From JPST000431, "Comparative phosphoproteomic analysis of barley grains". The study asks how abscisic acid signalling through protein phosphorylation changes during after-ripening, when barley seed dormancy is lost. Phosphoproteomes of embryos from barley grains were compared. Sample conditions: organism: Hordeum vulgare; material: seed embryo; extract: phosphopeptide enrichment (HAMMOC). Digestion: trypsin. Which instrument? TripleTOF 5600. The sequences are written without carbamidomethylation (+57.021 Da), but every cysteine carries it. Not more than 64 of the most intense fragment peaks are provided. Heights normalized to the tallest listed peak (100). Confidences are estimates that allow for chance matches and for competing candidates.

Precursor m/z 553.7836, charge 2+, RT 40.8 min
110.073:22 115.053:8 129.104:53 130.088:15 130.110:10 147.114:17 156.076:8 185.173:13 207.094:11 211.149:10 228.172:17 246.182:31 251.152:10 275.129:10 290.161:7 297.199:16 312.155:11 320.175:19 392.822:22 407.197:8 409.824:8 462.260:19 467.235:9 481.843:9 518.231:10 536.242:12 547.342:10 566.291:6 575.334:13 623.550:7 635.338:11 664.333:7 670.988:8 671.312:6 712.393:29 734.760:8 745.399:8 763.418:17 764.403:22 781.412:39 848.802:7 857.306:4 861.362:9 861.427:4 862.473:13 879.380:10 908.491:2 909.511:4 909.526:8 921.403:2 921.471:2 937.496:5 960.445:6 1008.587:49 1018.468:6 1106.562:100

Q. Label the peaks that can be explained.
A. 110.07 -> imm H; 130.09 -> y1-NH3; 147.11 -> y1; 228.17 -> b2; 246.18 -> y2; 462.26 -> y4; 547.34 -> b5-H3PO4; 575.33 -> y5; 712.39 -> y6; 763.42 -> b7-H3PO4; 781.41 -> y7-H3PO4; 862.47 -> b8-H3PO4; 879.38 -> y7; 909.51 -> y8-H3PO4; 960.45 -> b8; 1106.56 -> parent

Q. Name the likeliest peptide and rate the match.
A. VKS[Phospho]HLSEVK, firm, 99%

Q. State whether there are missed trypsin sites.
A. Number missed: 1, directly after K2.

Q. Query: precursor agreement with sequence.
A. With a calculated m/z of 553.7839, the error comes to -0.6 ppm.

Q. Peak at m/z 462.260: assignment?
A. The peak at m/z 462.260 is y4: the last 4 residues (SEVK), charge 1+.

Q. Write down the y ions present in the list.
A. y1, y2, y4, y5, y6 and y7.